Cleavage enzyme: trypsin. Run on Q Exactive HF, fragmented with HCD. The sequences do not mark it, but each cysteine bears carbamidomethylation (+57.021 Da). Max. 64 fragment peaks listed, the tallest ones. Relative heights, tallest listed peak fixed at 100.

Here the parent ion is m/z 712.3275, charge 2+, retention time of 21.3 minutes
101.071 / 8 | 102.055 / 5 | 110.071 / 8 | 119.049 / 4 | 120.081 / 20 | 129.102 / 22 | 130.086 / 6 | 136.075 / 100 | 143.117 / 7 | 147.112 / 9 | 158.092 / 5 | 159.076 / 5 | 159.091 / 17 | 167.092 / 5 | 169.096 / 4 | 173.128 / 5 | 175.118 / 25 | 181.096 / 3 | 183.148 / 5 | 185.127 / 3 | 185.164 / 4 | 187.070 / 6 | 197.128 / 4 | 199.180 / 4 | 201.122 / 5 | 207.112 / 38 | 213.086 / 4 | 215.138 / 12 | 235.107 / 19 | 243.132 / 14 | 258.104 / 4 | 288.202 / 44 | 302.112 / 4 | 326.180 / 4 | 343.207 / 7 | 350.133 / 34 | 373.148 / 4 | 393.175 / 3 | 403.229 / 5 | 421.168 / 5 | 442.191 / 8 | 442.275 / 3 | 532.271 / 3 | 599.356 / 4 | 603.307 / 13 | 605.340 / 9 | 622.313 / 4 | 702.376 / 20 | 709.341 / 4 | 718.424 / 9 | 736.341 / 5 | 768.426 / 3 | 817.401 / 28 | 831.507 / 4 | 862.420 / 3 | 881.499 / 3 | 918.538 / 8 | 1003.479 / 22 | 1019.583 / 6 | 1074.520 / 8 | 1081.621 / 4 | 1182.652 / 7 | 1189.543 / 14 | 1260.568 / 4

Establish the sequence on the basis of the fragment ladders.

Precursor (2+) at m/z 712.3275: neutral mass 1422.640 Da.

y ladder, starting at 19.018 for water plus a proton, read from the C-terminus:
y1 175.118: +156.100 = R
y2 288.202: +113.084 = L/I
y3 403.229: +115.027 = D
y4 532.271: +129.042 = E
y5 603.307: +71.036 = A
y6 702.376: +99.069 = V
y7 817.401: +115.025 = D
y8 1003.479: +186.078 = W
y9 1074.520: +71.041 = A
y10 1189.543: +115.023 = D
Subtracting the last y ion from MH+: 234.10 = a mass that would fit A + Y, or F + S, or H + P

b series (read from the N-terminus; start 1.007, a proton):
b2 235.107: +234.100 = a mass that would fit A + Y, or F + S, or H + P
b3 350.133: +115.026 = D
b4 421.168: +71.035 = A

So far the sequence reads <234.100>DAWDVAEDLR, with masses in place of the unread parts. L = Leu or Ile.

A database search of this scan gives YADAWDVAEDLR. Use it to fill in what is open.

234.100 Da is YA, whose residues add up to 234.100.
Peptide mass: 1422.642 Da (calculated).

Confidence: 0.99
Assigned peaks: 175.118 is y1 +R, 288.202 is y2 +L, 403.229 is y3 +D, 532.271 is y4 +E, 603.307 is y5 +A, 702.376 is y6 +V, 817.401 is y7 +D, 1003.479 is y8 +W, 1074.520 is y9 +A, 1189.543 is y10 +D, 235.107 is b2 +YA, 350.133 is b3 +D, 421.168 is b4 +A, 158.092 is y1-NH3, 207.112 is a2, 393.175 is a4, 159.076 is int. AD-CO, 187.070 is int. AD, 302.112 is int. WD, 373.148 is int. DAW, 102.055 is Imm-E, 136.075 is Imm-Y, 159.091 is Imm-W